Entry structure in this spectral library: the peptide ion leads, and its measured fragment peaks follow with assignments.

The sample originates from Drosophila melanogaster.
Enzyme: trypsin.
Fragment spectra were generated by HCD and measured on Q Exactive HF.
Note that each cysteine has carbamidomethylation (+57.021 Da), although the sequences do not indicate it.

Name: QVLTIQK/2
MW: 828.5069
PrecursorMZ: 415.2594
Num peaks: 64
60.045 67
70.066 113
72.081 215 immonium V
84.045 191 immonium Q-NH3
84.081 149 immonium K-NH3
86.097 999 immonium L/I
101.071 170 a1
102.055 63
110.072 34
120.081 310
129.066 30
129.102 172 y1-H2O
130.086 120 y1-NH3
136.076 154
141.102 57
147.113 176 y1
155.118 28
157.134 50
169.097 97
171.150 43
172.133 36
175.119 78
182.129 103
183.113 186
185.165 28
186.124 43
187.144 31 int(LT-CO)
189.160 178
197.128 75 int(LT-H2O)
199.180 70
200.139 152 a2
201.123 116
207.113 44
210.123 73 b2-H2O
215.140 94 int(LT)
219.950 50
219.976 63
225.125 28
228.135 29 b2
232.140 37
240.134 76
242.150 49 int(IQ)
244.165 30
246.181 51
257.161 62 y2-H2O
258.144 129 y2-NH3
268.166 81
275.171 71 y2
302.244 31
303.214 32
322.188 44
343.161 37
344.977 34
345.225 34
373.208 91
388.255 74 y3
406.252 117 parent-H2O²⁺
424.255 46 b4-H2O
438.207 28
460.252 29
472.281 49 y4-NH3
489.303 104 y4
500.284 30
602.388 60 y5
Certainty: 0.99

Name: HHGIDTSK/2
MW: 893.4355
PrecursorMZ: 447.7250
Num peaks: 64
63.901 27
63.959 36
63.967 33
69.579 25
69.651 25
69.655 25
71.086 55
72.082 31
72.660 25
72.683 25
73.048 304
84.082 260 immonium K-NH3
85.102 109
86.097 91 immonium L/I
91.058 179
98.985 32
101.108 26 immonium K
110.072 999 immonium H
126.123 27
126.178 27
129.103 329 y1-H2O
130.087 178 y1-NH3
147.113 333 y1
149.024 460
149.044 180
151.042 30
167.034 33
167.056 108
169.053 50
175.119 29
195.088 26
202.109 48
208.954 48
216.135 27 y2-H2O
217.083 27
220.457 310
220.483 50
223.065 94
225.043 34
234.146 193 y2
239.107 27
247.130 98 a2
258.099 245
274.244 34
275.126 416 b2
314.137 28 b3-H2O
322.150 27 b6-H2O²⁺
335.192 260 y3
338.921 27
341.021 27
342.016 29
343.016 254
344.993 27
359.028 231
361.026 977
379.197 260 y7²⁺
423.200 145 int(HGID)
430.206 198
431.087 28
450.218 41 y4
525.221 43
560.262 38 b5
620.323 234 y6
757.390 38 y7
Certainty: 0.99